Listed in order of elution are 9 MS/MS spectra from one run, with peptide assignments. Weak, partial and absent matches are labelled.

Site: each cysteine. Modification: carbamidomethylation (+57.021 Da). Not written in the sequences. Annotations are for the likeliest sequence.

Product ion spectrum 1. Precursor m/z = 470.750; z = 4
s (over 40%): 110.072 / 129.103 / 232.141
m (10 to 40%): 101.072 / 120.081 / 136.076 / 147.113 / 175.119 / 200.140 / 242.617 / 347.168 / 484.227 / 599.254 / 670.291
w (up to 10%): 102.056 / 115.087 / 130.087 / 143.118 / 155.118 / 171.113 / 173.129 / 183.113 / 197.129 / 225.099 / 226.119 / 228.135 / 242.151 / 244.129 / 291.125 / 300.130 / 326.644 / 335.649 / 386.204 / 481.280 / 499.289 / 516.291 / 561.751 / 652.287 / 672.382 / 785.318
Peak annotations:
* 175.119 = y(1) +R
* 232.141 = y(2) +G
* 347.168 = y(3) +D
* 484.227 = y(4) +H
* 242.617 = y(4)^2
* 599.254 = y(5) +N(deam)
* 300.130 = y(5)^2
* 670.291 = y(6) +A
* 335.649 = y(6)^2
* 785.318 = y(7) +D
* 200.140 = b(2) +KA
* 386.204 = b(4) +AD
* 291.125 = y(5)-H2O^2
* 326.644 = y(6)-H2O^2
* 561.751 = y(10)-H2O^2
* 183.113 = b(2)-NH3
* 228.135 = internal-NL
* 242.151 = internal-IQ
* 244.129 = internal-DK
* 101.072 = imm(Q)
* 110.072 = imm(H)
Leading candidate: KAADKLIQNLDAN(deam)HDGR
Est. probability: 0.90
Bonds covered: 9 of 16
Protein: Protein S100-A16 (S100A16, Q96FQ6)
Precursor neutral mass: 1878.971 Da

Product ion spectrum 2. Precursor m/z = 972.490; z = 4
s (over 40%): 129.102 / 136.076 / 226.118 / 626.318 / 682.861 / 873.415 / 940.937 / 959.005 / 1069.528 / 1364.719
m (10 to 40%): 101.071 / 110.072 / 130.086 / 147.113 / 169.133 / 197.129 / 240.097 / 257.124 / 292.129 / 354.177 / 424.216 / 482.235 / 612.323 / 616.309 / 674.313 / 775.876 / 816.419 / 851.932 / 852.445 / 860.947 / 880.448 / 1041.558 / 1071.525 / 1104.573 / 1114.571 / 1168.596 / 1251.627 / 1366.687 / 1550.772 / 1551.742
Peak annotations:
* 147.113 = y(1) +K
* 424.216 = y(4) +GGY
* 674.313 = y(6) +SY
* 873.415 = y(8) +AQ
* 1069.528 = y(10) +PV
* 1550.772 = y(14)
* 775.876 = y(14)^2
* 880.448 = b(7)
* 1114.571 = b(9) +PH
* 1251.627 = b(10) +H
* 626.318 = b(10)^2
* 1364.719 = b(11) +I
* 682.861 = b(11)^2
* 860.947 = b(15)^2
* 959.005 = b(17)^2 +PV
* 1104.573 = b(19)^2 +YQ
* 1168.596 = b(20)^2 +Q
* 129.102 = y(1)-H2O
* 130.086 = y(1)-NH3
* 816.419 = b(14)-H2O^2
* 851.932 = b(15)-H2O^2
* 852.445 = b(15)-NH3^2
* 169.133 = internal-PV-CO
* 197.129 = internal-PV
* 226.118 = internal-QP
* 257.124 = internal-QQ
* 292.129 = internal-YQ
* 354.177 = internal-QQP
* 482.235 = internal-QQQP
* 616.309 = internal-PVYQQ
* 101.071 = imm(Q)
* 110.072 = imm(H)
* 136.076 = imm(Y)
Leading candidate: RPLEQQQPHHIPTSAPVYQQPQQQPVAQSYGGYK as its M+1 isotope
Est. probability: 0.75
Competing matches: RPLEQQQPHHIPTSAPVYQQPQ(deam)QQPVAQSYGGYK, 0.05; RPLEQQQPHHIPTSAPVYQQPQQ(deam)QPVAQSYGGYK, 0.05; anything else, 0.15
Protein: LIM and SH3 domain protein 1 (LASP1, Q14847)
Precursor neutral mass: 3885.931 Da (M+1 peak)

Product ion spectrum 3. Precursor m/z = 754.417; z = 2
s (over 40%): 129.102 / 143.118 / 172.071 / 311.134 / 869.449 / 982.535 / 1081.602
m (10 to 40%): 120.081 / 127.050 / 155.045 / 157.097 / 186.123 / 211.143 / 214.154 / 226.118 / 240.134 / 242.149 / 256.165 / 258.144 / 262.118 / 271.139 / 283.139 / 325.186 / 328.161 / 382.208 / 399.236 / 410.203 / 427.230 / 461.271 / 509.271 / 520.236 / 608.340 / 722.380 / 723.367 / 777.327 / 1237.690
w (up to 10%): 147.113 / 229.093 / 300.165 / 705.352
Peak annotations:
* 147.113 = y(1) +K
* 461.271 = y(4) +GKE
* 608.340 = y(5) +F
* 722.380 = y(6) +N
* 869.449 = y(7) +F
* 982.535 = y(8) +L
* 1081.602 = y(9) +V
* 1237.690 = y(11) +GV
* 172.071 = b(2) +GN
* 271.139 = b(3) +V
* 328.161 = b(4) +G
* 427.230 = b(5) +V
* 129.102 = y(1)-H2O
* 258.144 = y(2)-H2O
* 705.352 = y(6)-NH3
* 155.045 = b(2)-NH3
* 311.134 = b(4)-NH3
* 410.203 = b(5)-NH3
* 509.271 = b(6)-NH3
* 300.165 = a(4)
* 399.236 = a(5)
* 157.097 = internal-VG
* 186.123 = internal-GK
* 256.165 = internal-VGV
* 262.118 = internal-FN
* 120.081 = imm(F)
Leading candidate: GNVGVVLFNFGKEK
Est. probability: 0.99
Bonds covered: 10 of 13
Protein: Deoxyuridine 5'-triphosphate nucleotidohydrolase, mitochondrial (DUT, P33316)
Precursor neutral mass: 1506.819 Da

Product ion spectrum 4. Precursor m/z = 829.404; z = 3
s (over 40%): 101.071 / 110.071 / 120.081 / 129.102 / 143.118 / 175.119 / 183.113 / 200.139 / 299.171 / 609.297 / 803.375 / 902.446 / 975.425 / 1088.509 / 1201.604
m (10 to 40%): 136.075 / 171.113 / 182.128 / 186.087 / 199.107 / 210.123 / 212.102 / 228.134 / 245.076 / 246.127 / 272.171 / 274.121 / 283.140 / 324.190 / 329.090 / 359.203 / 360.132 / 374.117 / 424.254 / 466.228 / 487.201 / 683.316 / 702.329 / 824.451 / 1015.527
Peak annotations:
* 175.119 = y(1) +R
* 272.171 = y(2) +P
* 359.203 = y(3) +S
* 609.297 = y(5) +SY
* 803.375 = y(7) +GH
* 975.425 = y(9) +GD
* 1088.509 = y(10) +L
* 1201.604 = y(11) +L
* 683.316 = b(6)-NH3
* 299.171 = internal-LGQ
* 374.117 = internal-DEE
* 487.201 = internal-IDEE
* 101.071 = imm(Q)
* 110.071 = imm(H)
* 136.075 = imm(Y)
Leading candidate: (carb)-QVLGQMVIDEELLGDGHSYSPR
Est. probability: 0.90
Bonds covered: 8 of 21
Protein: Proteasome subunit beta type-4 (PSMB4, P28070)
Precursor neutral mass: 2485.190 Da

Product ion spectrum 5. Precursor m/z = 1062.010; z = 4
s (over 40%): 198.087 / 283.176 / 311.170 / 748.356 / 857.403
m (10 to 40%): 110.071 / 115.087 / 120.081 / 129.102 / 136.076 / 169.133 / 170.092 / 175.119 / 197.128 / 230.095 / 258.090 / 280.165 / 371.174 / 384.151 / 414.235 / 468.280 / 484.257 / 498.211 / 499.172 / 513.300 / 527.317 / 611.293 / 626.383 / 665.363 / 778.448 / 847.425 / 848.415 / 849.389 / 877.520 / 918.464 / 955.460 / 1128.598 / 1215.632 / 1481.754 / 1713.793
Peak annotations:
* 175.119 = y(1) +R
* 498.211 = y(3) +YC
* 611.293 = y(4) +L
* 748.356 = y(5) +H
* 847.425 = y(6) +V
* 918.464 = y(7) +A
* 1128.598 = y(9) +PL
* 1215.632 = y(10) +S
* 1713.793 = y(15)
* 857.403 = y(15)^2
* 955.460 = y(17)^2 +PV
* 371.174 = internal-PCL
* 384.151 = internal-PGND
* 468.280 = internal-PTVGI
* 484.257 = internal-PCLI
* 110.071 = imm(H)
* 136.076 = imm(Y)
Leading candidate: (carb)-M(ox)NIPTVGIVDTNCNPCLITYPVPGNDDSPLAVHLYCR
Est. probability: 0.90
Bonds covered: 10 of 36
Protein: Small ribosomal subunit protein uS2m (MRPS2, Q9Y399)
Precursor neutral mass: 4244.011 Da

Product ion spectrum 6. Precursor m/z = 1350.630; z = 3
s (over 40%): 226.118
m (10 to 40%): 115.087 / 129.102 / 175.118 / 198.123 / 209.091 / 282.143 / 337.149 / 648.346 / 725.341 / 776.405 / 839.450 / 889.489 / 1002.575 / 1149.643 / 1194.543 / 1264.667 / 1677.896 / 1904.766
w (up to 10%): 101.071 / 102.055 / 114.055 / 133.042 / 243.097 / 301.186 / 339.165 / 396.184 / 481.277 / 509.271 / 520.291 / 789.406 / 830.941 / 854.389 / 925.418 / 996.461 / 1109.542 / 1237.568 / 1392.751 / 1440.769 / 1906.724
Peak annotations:
* 175.118 = y(1) +R
* 520.291 = y(4) +TML
* 648.346 = y(5) +Q
* 776.405 = y(6) +Q
* 889.489 = y(7) +L
* 1002.575 = y(8) +L
* 1149.643 = y(9) +F
* 1264.667 = y(10) +D
* 1392.751 = y(11) +K
* 1677.896 = y(14) +PST
* 839.450 = y(14)^2
* 830.941 = y(14)-NH3^2
* 282.143 = internal-PPS
* 339.165 = internal-PPSG
* 396.184 = internal-PPSGG
* 509.271 = internal-PPSGGL
* 101.071 = imm(Q)
* 102.055 = imm(E)
* 133.042 = imm(C(cam))
Leading candidate: (carb)-AEPQPPSGGLTDEAALSCCSDADPSTKDFLLQQTMLR
Est. probability: 0.90
Bonds covered: 10 of 36
Protein: Lactoylglutathione lyase (GLO1, Q04760)
Precursor neutral mass: 4048.868 Da

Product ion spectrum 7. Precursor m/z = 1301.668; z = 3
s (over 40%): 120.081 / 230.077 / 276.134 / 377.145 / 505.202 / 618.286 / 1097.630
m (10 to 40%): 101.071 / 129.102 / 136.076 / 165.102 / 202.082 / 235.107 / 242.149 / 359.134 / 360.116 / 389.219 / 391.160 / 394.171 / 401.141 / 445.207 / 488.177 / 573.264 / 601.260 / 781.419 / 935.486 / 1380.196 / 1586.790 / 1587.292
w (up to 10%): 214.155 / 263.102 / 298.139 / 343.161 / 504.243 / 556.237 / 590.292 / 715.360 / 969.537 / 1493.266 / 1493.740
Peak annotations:
* 715.360 = y(7)
* 1097.630 = y(10) +LRL
* 935.486 = y(17)^2
* 1380.196 = y(25)^2
* 1586.790 = y(29)^2
* 230.077 = b(2) +ND
* 377.145 = b(3) +F
* 505.202 = b(4) +Q
* 618.286 = b(5) +L
* 129.102 = y(1)-H2O
* 359.134 = b(3)-H2O
* 360.116 = b(3)-NH3
* 488.177 = b(4)-NH3
* 601.260 = b(5)-NH3
* 202.082 = a(2)
* 590.292 = a(5)
* 214.155 = internal-QL-CO
* 235.107 = internal-DF-CO
* 242.149 = internal-QL
* 263.102 = internal-DF
* 276.134 = internal-FQ
* 343.161 = internal-GDLG
* 389.219 = internal-FQL
* 391.160 = internal-DFQ
* 504.243 = internal-DFQL
* 101.071 = imm(Q)
* 120.081 = imm(F)
* 136.076 = imm(Y)
* 1587.292 = y(29)^2 13C
Leading candidate: NDFQLIGIQDGYLSLLQDSGEVREDLRLPEGDLGK
Est. probability: 0.90
Bonds covered: 9 of 34
Protein: Eukaryotic translation initiation factor 5A-1 (EIF5A, P63241)
Precursor neutral mass: 3901.982 Da

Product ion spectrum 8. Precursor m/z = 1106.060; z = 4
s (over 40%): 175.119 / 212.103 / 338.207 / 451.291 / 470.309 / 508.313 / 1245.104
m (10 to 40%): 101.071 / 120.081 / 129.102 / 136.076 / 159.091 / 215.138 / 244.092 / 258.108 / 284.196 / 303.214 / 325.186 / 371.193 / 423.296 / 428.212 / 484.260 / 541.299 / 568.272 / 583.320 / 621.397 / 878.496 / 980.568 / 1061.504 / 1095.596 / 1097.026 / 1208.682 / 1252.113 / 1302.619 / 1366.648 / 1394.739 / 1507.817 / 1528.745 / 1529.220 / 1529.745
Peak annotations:
* 175.119 = y(1) +R
* 303.214 = y(2) +K
* 1061.504 = y(16)^2
* 1097.026 = y(17)^2 +A
* 1245.104 = y(20)^2 +PAQ
* 1302.619 = y(21)^2 +D
* 1366.648 = y(22)^2 +Q
* 1528.745 = y(25)^2 +PNI
* 338.207 = b(3)-NH3
* 451.291 = b(4)-NH3
* 508.313 = b(5)-NH3
* 621.397 = b(6)-NH3
* 878.496 = b(8)-NH3
* 101.071 = a(1)
* 212.103 = internal-PN
* 215.138 = internal-TI
* 244.092 = internal-NE
* 258.108 = internal-QE
* 284.196 = internal-LLG
* 325.186 = internal-PNI
* 371.193 = internal-IQE
* 428.212 = internal-GIQE
* 568.272 = internal-PNIQD
* 136.076 = imm(Y)
Leading candidate: QILLGIQELLNEPNIQDPAQAEAYTIYCQNRVEYEKR as its M+1 isotope
Est. probability: 0.25
Competing matches: QILLGIQELLN(deam)EPNIQDPAQAEAYTIYCQNRVEYEKR, 0.10; QILLGIQELLNEPN(deam)IQDPAQAEAYTIYCQNRVEYEKR, 0.10; Q(deam)ILLGIQELLNEPNIQDPAQAEAYTIYCQNRVEYEKR, 0.10; anything else, 0.45
Precursor neutral mass: 4420.211 Da (M+1 peak)

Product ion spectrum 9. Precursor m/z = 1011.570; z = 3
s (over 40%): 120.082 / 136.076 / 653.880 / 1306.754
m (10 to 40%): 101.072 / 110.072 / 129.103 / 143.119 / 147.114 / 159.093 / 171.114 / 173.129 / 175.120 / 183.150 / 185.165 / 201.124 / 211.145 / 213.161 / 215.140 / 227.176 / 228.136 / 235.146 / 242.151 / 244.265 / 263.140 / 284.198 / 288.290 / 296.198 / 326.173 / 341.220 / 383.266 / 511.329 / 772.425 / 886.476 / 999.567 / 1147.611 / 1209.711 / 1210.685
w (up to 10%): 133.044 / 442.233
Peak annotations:
* 175.120 = y(1) +R
* 772.425 = y(7)
* 886.476 = y(8) +N
* 999.567 = y(9) +L
* 1209.711 = y(11) +PI
* 1306.754 = y(12) +P
* 653.880 = y(12)^2
* 213.161 = b(2) +IV
* 284.198 = b(3) +A
* 383.266 = b(4) +V
* 185.165 = a(2)
* 143.119 = internal-VA-CO
* 171.114 = internal-VA
* 183.150 = internal-LP-CO
* 211.145 = internal-LP
* 227.176 = internal-IL
* 228.136 = internal-VQ
* 242.151 = internal-IGA
* 341.220 = internal-ILN
* 442.233 = internal-VDVQ
* 101.072 = imm(Q)
* 120.082 = imm(F)
Leading candidate: IVAVIGAVVDVQFDEGLPPILNALEVQGR as its M+1 isotope
Est. probability: 0.90
Bonds covered: 9 of 28
Protein: ATP synthase F(1) complex subunit beta, mitochondrial (ATP5F1B, P06576)
Precursor neutral mass: 3031.688 Da (M+1 peak)

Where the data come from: Species sampled: Homo sapiens. Cultured ZR-75-1 cells fractionated into cytoplasmic fraction, proteins digested with trypsin, label-free LC-MS/MS on a Q Exactive; duplicate injections per sample. Experimental condition: strain: ZR-75-1; material: cultured breast cancer cells; health: breast carcinoma cell line; method: label-free LC-MS/MS, Q Exactive. enzyme=trypsin. Which fragmentation method? HCD.